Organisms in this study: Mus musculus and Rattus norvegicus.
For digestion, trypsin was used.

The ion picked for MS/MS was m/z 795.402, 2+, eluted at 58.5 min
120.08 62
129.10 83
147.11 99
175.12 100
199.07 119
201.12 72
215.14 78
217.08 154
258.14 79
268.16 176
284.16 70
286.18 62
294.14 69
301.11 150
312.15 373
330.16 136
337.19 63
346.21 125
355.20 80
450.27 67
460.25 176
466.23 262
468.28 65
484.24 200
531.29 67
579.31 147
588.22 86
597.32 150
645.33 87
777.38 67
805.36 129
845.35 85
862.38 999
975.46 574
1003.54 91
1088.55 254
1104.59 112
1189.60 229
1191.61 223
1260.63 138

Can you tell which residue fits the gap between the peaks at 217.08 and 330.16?
The gap amounts to 113.08; the matching residue is leucine or isoleucine (L/I) at residue mass 113.08.

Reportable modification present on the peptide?
Yes. Mods: carbamidomethylation on C9.

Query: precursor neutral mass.
1588.789 Da [(m/z − 1.00728) × 2].

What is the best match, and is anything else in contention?
  ESIATLLGC(cam)NANAQK (very high)

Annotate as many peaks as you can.
147.11 y1 +K, 346.21 y3 +AQ, 460.25 y4 +N, 531.29 y5 +A, 645.33 y6 +N, 805.36 y7 +C(cam), 862.38 y8 +G, 975.46 y9 +L, 1088.55 y10 +L, 1189.60 y11 +T, 1260.63 y12 +A, 217.08 b2 +ES, 330.16 b3 +I, 129.10 y1-H2O, 258.14 y2-NH3, 845.35 y8-NH3, 199.07 b2-H2O, 312.15 b3-H2O, 484.24 b5-H2O, 597.32 b6-H2O, 201.12 int SI, 215.14 int TL, 268.16 int IAT-H2O, 286.18 int IAT

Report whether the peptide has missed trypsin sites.
None present.

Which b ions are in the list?
b2 and b3.

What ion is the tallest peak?
The ion at m/z 862.38 is y8, corresponding to the last 8 residues (GCNANAQK), charge 1+.